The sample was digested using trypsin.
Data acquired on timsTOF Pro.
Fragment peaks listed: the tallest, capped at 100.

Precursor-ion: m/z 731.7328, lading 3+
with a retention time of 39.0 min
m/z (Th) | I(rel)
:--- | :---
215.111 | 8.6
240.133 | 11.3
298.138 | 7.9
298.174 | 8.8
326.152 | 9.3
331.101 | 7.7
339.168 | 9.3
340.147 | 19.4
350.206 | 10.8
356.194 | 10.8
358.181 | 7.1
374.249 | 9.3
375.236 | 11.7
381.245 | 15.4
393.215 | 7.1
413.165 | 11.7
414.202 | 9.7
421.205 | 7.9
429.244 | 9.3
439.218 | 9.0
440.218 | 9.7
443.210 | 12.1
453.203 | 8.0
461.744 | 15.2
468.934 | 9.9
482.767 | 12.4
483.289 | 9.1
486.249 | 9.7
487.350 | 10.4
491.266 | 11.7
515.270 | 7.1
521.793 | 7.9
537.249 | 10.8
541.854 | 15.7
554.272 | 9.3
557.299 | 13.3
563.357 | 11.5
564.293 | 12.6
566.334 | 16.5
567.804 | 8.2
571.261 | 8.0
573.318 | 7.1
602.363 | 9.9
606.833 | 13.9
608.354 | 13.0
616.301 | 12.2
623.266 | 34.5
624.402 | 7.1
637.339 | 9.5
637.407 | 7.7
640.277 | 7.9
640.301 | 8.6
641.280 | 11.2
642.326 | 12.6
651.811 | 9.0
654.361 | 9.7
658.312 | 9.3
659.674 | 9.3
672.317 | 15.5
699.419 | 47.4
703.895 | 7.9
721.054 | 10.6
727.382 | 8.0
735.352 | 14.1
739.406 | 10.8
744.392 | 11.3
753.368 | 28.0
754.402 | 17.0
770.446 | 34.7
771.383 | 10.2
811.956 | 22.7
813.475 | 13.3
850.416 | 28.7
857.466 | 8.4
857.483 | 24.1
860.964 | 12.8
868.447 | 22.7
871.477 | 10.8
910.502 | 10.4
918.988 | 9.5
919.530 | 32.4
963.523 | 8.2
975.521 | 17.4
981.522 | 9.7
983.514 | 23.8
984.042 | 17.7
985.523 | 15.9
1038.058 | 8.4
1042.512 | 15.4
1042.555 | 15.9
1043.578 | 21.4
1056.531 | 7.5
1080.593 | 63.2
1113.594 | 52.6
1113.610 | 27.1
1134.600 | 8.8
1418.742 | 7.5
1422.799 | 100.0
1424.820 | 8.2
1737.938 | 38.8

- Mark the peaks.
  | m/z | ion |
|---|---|
| 374.25 | y3 |
| 602.36 | y5 |
| 699.42 | y6 |
| 350.21 | y6²⁺ |
| 770.45 | y7 |
| 857.48 | y8 |
| 429.24 | y8²⁺ |
| 985.52 | y9 |
| 1042.56 | y10 |
| 521.79 | y10²⁺ |
| 1113.59 | y11 |
| 557.30 | y11²⁺ |
| 606.83 | y12²⁺ |
| 1422.80 | y14 |
| 811.96 | y16²⁺ |
| 1737.94 | y17 |
| 983.51 | y19²⁺ |
| 571.26 | b5 |
| 658.31 | b6 |
| 771.38 | b7 |
| 868.45 | b8 |
| 981.52 | b9 |
| 1080.59 | b10 |
| 654.36 | y13-H2O²⁺ |
| 860.96 | y17-NH3²⁺ |
| 910.50 | y18-NH3²⁺ |
| 339.17 | b3-H2O |
| 340.15 | b3-NH3 |
| 439.22 | b4-NH3 |
| 640.30 | b6-H2O |
| 641.28 | b6-NH3 |
| 753.37 | b7-H2O |
| 850.42 | b8-H2O |
| 963.52 | b9-H2O |
| 1134.60 | b11-NH3 |
| 298.17 | SLP internal |
| 356.19 | VAGQ internal |
| 381.25 | PIVA internal |
| 443.21 | VEVD internal |

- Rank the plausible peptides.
  QVEVDSLPIVAGQSAPDIAKR 99%

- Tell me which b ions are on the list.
  b5, b6, b7, b8, b9 and b10.

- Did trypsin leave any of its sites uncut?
  1; cleavage was missed after K20.

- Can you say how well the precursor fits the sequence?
  The theoretical m/z is 731.7340, which gives an error of -1.6 ppm.

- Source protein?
  Signal recognition particle protein (srp, A0A0H3CCF4), residues 155 to 175.